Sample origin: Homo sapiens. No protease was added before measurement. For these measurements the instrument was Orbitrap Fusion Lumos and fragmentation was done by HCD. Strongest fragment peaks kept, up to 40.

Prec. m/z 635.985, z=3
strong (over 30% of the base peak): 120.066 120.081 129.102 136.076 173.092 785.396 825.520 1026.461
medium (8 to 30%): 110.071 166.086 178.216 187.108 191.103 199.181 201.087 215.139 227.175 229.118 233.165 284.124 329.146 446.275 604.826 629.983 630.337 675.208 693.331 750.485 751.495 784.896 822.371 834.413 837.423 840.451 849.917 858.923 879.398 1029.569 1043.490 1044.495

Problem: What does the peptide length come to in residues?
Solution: It has 17 residues.

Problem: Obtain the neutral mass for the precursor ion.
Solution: Neutral mass = 3 × (m/z − 1.00728) = 1904.933 Da.

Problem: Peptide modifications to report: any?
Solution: None.

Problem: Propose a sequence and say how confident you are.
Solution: AEQLHNEGFKLFATEAT 0.99

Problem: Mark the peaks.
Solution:
120.07,y1
191.10,y2
201.09,b2
329.15,b3
693.33,b6
822.37,b7
879.40,b8
1026.46,b9
784.90,b14-H2O++
785.40,b14-NH3++
849.92,b15-NH3++
173.09,a2
629.98,prec-H2O+++
446.28,int(GFKL)
110.07,immonium H
120.08,immonium F

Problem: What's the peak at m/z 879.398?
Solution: That peak, m/z 879.398, is b8: the first 8 residues (AEQLHNEG), charge 1+.